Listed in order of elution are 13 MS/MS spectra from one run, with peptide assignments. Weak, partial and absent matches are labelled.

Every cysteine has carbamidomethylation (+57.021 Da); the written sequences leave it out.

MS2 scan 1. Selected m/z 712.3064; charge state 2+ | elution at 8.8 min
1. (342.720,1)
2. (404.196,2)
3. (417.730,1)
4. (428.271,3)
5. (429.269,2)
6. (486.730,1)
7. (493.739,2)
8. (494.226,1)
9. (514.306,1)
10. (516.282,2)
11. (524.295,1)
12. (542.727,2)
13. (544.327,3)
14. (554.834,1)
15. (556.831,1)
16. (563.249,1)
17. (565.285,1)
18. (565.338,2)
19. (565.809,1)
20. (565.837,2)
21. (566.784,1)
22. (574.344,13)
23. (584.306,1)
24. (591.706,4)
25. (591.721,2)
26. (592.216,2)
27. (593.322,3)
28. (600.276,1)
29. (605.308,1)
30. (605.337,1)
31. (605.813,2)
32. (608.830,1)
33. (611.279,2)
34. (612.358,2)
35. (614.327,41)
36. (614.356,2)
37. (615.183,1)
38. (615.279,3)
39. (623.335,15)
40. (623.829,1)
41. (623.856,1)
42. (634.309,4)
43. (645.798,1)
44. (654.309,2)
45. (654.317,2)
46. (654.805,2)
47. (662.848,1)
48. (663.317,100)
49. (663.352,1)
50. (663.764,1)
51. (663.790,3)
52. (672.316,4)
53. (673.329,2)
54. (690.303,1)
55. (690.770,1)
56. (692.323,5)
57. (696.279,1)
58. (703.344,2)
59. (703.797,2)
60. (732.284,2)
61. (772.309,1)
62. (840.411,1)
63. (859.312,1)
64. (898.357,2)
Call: no confident match

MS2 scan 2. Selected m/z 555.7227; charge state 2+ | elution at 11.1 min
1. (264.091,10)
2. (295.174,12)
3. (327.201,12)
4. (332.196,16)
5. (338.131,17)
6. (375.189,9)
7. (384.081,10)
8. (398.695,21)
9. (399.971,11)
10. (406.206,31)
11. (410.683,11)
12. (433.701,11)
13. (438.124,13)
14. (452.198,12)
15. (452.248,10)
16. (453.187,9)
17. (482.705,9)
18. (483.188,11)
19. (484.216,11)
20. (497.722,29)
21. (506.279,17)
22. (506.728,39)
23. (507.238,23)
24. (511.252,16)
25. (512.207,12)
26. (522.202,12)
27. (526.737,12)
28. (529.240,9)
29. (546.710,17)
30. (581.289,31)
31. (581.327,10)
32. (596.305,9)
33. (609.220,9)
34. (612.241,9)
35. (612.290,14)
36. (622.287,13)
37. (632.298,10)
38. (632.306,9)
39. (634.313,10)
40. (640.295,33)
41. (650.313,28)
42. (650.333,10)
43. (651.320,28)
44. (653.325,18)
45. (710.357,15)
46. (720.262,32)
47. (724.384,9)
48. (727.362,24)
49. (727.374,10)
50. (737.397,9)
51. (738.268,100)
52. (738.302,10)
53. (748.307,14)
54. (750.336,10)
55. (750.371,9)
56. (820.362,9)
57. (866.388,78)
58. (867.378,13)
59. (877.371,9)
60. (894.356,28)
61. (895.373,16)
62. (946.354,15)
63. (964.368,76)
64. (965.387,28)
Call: SES(ph)PKEPEQ (firm)
PTMs: phosphorylation on S3 | Matched intensity: 48% | Bond coverage: 6 of 8
Peak annotations: [(384.081, "b3"), (398.695, "y7-H3PO4 2+"), (433.701, "b8-H3PO4 2+"), (452.248, "int. PKEP"), (506.728, "prec-H3PO4 2+"), (511.252, "b5-H3PO4"), (512.207, "y8 2+"), (546.710, "prec-H2O 2+"), (581.289, "int. PKEPE"), (609.220, "b5"), (612.290, "y5-H2O"), (640.295, "b6-H3PO4"), (720.262, "b6-H2O"), (727.362, "y6"), (738.268, "b6"), (866.388, "b8-H3PO4"), (894.356, "y7"), (946.354, "b8-H2O"), (964.368, "b8")]

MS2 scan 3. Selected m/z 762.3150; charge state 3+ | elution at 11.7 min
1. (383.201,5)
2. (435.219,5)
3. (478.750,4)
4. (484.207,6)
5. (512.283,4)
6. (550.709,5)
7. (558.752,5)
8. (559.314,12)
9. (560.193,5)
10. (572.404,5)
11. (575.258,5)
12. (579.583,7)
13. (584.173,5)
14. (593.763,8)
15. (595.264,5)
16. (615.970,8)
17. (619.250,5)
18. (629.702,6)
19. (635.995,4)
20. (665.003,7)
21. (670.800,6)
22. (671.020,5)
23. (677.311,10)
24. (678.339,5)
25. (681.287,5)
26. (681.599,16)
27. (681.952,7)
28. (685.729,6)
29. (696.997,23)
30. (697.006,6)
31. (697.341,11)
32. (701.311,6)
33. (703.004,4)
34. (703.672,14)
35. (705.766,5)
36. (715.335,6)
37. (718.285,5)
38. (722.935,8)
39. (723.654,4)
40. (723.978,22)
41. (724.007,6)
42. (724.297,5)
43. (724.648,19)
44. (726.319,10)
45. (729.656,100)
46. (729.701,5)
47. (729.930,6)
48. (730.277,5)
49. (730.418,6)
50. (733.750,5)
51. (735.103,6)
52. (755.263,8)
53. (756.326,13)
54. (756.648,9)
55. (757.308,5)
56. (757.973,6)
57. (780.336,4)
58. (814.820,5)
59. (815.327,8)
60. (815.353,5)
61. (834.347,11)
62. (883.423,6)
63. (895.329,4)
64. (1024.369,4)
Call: DKPRS(ph)TS(ph)PAGQHHS(ph)PISSR (tentative); or DKPRST(ph)S(ph)PAGQHHS(ph)PISSR (speculative); or DKPRS(ph)T(ph)SPAGQHHS(ph)PISSR (speculative)
Peak annotations (top candidate): [(383.201, "y7-H3PO4 2+"), (550.709, "b9 2+"), (559.314, "y5"), (677.311, "y12 2+"), (726.319, "y6"), (729.656, "prec-H3PO4 3+"), (756.648, "prec-NH3 3+"), (814.820, "b14-H3PO4 2+"), (815.327, "b14-H3PO4 2+ M+1"), (834.347, "b7-H3PO4")]

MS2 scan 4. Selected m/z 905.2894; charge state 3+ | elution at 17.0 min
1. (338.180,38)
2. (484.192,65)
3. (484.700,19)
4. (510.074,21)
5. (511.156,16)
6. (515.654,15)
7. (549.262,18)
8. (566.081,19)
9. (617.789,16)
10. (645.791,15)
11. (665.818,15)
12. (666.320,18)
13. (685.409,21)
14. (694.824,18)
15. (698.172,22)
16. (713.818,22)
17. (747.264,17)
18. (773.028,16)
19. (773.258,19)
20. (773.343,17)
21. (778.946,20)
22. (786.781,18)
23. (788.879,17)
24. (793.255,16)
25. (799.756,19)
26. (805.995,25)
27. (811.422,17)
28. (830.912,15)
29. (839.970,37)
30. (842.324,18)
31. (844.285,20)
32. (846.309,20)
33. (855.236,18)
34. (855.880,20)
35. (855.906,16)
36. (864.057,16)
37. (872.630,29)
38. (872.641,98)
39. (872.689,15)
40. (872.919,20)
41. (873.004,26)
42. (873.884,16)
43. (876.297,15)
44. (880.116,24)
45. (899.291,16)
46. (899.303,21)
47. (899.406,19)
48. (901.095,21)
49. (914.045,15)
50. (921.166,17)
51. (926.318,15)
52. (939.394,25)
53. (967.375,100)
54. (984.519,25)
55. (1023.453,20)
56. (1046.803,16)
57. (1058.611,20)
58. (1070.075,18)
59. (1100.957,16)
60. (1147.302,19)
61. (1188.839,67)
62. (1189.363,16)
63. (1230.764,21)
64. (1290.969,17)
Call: unidentified

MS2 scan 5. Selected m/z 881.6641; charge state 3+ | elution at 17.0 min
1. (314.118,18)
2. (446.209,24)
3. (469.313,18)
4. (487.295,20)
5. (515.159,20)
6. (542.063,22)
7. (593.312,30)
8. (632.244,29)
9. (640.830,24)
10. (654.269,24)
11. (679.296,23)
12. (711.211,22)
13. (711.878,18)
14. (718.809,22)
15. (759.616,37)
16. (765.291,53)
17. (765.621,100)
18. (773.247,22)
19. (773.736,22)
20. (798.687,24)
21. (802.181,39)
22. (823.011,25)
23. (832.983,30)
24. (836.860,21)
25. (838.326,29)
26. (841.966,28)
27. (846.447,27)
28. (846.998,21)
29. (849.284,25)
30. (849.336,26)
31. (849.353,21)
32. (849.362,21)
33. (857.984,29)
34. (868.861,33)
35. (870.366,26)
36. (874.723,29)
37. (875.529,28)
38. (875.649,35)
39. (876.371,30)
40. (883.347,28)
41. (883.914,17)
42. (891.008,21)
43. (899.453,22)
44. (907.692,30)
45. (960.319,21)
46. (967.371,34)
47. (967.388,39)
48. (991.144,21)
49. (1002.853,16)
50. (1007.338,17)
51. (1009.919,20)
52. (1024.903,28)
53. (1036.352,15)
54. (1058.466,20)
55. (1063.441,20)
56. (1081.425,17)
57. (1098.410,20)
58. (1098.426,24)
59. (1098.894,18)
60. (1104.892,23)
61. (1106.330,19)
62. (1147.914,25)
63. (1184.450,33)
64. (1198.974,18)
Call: no peptide assigned

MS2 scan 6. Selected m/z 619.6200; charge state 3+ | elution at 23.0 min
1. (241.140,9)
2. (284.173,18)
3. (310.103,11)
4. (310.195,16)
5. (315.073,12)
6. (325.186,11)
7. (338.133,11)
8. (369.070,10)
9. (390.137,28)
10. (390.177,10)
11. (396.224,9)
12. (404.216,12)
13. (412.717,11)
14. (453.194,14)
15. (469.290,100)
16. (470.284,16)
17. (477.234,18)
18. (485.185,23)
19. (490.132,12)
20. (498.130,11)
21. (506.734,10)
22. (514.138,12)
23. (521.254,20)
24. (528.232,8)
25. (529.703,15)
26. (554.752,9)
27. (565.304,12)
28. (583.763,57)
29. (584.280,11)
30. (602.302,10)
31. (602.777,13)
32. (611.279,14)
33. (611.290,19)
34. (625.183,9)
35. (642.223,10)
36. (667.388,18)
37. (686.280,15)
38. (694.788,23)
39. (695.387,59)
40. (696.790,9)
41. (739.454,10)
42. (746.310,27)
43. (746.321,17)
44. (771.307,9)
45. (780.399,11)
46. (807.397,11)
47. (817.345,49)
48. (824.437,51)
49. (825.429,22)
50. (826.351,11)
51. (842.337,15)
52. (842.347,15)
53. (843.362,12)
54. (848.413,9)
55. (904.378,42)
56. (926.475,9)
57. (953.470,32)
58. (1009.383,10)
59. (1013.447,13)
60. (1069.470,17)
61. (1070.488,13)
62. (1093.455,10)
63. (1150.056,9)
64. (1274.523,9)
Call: RLGAAPEEESAY(ph)VAGEK (good)
PTMs: phosphorylation on Y12 | Matched intensity: 45% | Bond coverage: 7 of 16 | Taxon: Homo sapiens
Peak annotations: [(315.073, "int. AY(ph)"), (404.216, "y4"), (412.717, "b8 2+"), (469.290, "b5"), (477.234, "b9 2+"), (485.185, "int. PEEE"), (667.388, "a7"), (686.280, "y12-NH3 2+"), (694.788, "y12 2+"), (695.387, "b7"), (746.310, "y6"), (807.397, "b8-NH3"), (817.345, "y7"), (824.437, "b8"), (842.347, "y16-NH3 2+"), (904.378, "y8"), (953.470, "b9")]

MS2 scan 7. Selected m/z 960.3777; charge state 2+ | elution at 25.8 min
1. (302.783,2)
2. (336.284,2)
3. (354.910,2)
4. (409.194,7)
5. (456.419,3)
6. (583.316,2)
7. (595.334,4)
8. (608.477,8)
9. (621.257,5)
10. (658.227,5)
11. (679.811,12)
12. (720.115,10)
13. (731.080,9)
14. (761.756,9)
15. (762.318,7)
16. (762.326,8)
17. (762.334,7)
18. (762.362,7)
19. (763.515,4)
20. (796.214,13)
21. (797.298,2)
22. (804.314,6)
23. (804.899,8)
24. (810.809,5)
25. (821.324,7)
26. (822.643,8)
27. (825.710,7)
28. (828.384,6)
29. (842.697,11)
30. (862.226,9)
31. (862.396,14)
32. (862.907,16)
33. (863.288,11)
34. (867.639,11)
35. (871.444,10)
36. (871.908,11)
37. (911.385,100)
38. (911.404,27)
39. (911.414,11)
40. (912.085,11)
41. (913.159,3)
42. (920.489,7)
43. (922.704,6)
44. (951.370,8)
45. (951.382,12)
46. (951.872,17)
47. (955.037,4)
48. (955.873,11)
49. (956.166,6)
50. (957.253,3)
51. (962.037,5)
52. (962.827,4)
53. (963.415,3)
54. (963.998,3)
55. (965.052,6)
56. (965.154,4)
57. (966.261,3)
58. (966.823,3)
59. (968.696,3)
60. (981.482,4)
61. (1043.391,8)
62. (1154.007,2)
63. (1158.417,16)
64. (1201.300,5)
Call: S(ph)LS(ph)PLGGRDDS(ph)PVSHR (tentative)
Peak annotations: [(595.334, "y5"), (658.227, "b5"), (762.326, "y6"), (911.385, "prec-H3PO4 2+"), (951.370, "prec-H2O 2+"), (951.872, "prec-H2O 2+ M+1"), (1043.391, "b9"), (1158.417, "b10")]

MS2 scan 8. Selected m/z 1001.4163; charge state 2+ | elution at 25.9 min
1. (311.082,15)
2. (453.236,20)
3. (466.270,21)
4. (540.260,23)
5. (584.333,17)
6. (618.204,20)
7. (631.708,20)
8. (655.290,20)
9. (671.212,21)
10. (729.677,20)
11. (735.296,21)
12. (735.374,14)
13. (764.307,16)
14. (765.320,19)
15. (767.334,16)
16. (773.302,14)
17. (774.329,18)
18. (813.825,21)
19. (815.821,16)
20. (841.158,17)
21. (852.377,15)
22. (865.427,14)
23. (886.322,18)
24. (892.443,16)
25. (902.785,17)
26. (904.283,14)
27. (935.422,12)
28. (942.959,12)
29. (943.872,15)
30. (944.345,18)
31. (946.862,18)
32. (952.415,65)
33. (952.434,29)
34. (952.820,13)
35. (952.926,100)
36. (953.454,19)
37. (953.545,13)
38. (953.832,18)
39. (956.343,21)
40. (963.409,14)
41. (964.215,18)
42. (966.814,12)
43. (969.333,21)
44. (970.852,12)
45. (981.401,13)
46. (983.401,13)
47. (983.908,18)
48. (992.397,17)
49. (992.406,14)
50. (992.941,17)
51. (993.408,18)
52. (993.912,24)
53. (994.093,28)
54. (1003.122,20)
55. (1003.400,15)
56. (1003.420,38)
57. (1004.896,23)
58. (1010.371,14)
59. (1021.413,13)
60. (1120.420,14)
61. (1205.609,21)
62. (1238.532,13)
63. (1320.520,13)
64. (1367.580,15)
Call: LEEVLS(ph)TEGAEEN(deam)GNSDK (speculative)
Peak annotations: [(453.236, "b4-H2O"), (584.333, "b5"), (764.307, "y7"), (815.821, "y15 2+"), (852.377, "b7"), (952.415, "prec-H3PO4 2+"), (963.409, "b8-H2O"), (981.401, "b8"), (992.406, "prec-H2O 2+"), (1003.400, "y10-H2O"), (1021.413, "y10"), (1238.532, "b11"), (1320.520, "y13-H3PO4"), (1367.580, "b12")]

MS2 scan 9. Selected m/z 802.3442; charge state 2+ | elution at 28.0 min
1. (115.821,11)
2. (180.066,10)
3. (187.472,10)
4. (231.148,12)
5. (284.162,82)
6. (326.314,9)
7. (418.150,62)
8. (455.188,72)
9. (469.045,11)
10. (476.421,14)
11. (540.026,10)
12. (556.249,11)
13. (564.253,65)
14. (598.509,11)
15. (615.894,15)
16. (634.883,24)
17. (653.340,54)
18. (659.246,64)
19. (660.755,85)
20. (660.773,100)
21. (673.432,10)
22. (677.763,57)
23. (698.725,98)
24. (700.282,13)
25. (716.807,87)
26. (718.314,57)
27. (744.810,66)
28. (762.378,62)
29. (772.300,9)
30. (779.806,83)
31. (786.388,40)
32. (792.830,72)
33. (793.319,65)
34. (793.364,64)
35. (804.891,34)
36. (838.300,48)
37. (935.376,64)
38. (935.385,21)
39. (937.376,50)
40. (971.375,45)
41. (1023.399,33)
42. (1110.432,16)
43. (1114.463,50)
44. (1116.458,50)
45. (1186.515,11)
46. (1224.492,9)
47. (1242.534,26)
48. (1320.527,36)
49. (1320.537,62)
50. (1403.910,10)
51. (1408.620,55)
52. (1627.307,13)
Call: PVSPNSSPFGTDY(ph)R (tentative)
Peak annotations: [(284.162, "b3"), (418.150, "y2"), (660.773, "y11 2+"), (744.810, "y13-H2O 2+"), (838.300, "y6"), (935.376, "y7"), (1186.515, "b12"), (1320.527, "y11")]

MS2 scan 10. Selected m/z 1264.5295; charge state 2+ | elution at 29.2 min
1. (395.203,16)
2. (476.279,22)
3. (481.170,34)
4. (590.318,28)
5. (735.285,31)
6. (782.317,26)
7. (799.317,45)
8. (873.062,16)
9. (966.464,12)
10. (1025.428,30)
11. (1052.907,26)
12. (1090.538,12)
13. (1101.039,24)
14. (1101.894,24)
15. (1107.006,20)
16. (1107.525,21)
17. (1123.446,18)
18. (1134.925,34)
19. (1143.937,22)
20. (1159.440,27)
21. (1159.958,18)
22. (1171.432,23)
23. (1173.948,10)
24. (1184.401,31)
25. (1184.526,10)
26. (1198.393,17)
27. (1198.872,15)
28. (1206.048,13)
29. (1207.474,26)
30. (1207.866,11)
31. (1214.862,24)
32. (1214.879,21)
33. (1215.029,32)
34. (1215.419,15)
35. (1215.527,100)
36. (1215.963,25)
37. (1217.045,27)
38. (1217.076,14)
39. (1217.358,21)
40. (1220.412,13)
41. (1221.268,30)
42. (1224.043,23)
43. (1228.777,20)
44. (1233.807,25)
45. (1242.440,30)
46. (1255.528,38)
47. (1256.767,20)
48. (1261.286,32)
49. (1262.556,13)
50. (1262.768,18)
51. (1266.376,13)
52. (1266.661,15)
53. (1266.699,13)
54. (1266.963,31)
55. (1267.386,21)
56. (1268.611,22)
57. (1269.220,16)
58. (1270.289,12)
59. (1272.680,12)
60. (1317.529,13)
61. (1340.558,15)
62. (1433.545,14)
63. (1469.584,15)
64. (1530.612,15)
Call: KLSSSS(ph)EPYEEDEFNDDQSIK picked at isotope +1 (speculative); or KLS(ph)SSSEPYEEDEFNDDQSIK picked at isotope +1 (speculative); or KLSSS(ph)SEPYEEDEFNDDQSIK picked at isotope +1 (speculative); or KLSS(ph)SSEPYEEDEFNDDQSIK picked at isotope +1 (speculative)
Peak annotations (top candidate): [(590.318, "y5"), (799.317, "b7"), (966.464, "y8"), (1134.925, "y19-NH3 2+"), (1171.432, "b10-NH3"), (1215.029, "prec-H3PO4 2+"), (1215.527, "prec-H3PO4 2+ M+1"), (1255.528, "prec-NH3 2+"), (1317.529, "b11")]

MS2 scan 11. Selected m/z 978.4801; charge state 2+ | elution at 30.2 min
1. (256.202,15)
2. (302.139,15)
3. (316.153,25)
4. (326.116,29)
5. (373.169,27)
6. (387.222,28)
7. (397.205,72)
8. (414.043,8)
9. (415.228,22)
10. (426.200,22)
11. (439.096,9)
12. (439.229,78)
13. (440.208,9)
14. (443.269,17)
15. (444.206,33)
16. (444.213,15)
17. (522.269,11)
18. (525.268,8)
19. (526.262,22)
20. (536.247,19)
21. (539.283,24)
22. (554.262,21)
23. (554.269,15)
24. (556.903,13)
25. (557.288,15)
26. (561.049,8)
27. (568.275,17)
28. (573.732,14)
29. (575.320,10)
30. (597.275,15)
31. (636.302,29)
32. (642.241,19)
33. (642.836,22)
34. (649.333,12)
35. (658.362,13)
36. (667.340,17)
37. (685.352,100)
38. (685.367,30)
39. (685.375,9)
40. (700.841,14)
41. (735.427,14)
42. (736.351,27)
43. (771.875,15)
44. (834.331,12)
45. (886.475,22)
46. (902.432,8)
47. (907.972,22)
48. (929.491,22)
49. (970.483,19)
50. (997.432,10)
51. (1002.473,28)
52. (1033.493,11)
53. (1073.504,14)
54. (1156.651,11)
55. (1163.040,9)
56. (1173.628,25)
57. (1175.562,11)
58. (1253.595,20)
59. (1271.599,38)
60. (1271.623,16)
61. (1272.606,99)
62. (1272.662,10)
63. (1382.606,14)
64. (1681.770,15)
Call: IDSVAAQPTATS(ph)PVVYTR (fair); or IDSVAAQPTAT(ph)SPVVYTR (speculative)
Taxon: Homo sapiens
Peak annotations (top candidate): [(316.153, "b3"), (373.169, "int. DSVA"), (397.205, "b4-H2O"), (439.229, "y3"), (539.283, "b6-H2O"), (557.288, "b6"), (636.302, "y11 2+"), (667.340, "b7-H2O"), (685.352, "b7"), (929.491, "prec-H3PO4 2+"), (1002.473, "y8"), (1073.504, "y9"), (1173.628, "y11-H3PO4"), (1253.595, "y11-H2O"), (1271.599, "y11")]

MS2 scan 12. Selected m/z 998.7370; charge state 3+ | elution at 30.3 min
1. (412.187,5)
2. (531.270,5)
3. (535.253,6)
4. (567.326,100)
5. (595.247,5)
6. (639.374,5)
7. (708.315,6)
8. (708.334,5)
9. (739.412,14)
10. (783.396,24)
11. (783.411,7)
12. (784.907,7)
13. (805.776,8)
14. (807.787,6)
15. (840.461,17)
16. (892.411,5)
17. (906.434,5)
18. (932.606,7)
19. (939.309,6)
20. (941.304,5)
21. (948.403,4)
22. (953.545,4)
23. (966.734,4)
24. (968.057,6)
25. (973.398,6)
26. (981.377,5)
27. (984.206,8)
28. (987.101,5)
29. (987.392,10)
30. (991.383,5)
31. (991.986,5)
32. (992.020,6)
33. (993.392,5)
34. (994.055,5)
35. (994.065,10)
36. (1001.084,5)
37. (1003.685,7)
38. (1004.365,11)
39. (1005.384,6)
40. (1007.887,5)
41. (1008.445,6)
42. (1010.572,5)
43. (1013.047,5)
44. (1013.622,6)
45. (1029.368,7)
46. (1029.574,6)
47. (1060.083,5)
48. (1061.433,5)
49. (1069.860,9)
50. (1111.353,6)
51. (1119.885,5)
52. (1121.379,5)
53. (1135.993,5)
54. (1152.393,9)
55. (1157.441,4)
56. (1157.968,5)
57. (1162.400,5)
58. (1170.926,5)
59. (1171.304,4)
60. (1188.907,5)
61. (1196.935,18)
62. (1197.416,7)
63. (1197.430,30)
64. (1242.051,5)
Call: M(ox)CY(ph)QCESEDEPQADGSGLTTAPPTPR picked at isotope +1 (tentative); or M(ox)CYQCES(ph)EDEPQADGSGLTTAPPTPR picked at isotope +1 (speculative)
Peak annotations (top candidate): [(412.187, "int. PQAD"), (567.326, "y5"), (739.412, "y7"), (783.396, "y16 2+"), (840.461, "y8"), (953.545, "y9"), (1010.572, "y10")]

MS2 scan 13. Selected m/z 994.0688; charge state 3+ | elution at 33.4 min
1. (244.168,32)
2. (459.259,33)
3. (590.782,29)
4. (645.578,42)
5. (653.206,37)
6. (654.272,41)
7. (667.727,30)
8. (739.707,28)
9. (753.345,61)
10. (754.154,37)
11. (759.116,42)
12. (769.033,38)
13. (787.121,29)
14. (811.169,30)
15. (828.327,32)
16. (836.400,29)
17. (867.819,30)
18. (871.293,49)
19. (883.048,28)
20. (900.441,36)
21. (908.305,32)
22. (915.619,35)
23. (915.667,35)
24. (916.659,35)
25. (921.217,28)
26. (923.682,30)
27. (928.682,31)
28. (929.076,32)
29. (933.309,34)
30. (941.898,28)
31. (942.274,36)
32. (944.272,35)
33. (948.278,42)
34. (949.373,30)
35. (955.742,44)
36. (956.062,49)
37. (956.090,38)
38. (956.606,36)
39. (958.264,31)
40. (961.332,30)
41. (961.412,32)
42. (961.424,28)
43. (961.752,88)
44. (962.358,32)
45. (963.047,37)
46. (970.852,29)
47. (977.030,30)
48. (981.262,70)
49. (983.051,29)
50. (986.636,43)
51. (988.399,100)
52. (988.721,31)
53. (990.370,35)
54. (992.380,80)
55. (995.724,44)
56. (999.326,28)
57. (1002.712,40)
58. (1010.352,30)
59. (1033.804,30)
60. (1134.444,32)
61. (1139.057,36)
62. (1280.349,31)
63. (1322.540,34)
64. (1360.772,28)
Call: unidentified

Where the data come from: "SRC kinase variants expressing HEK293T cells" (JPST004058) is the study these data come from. Material from Homo sapiens was analysed. Sample details: strain: HEK293T; material: cell lysate; extract: TiO2 phosphopeptide enrichment. Protease: trypsin.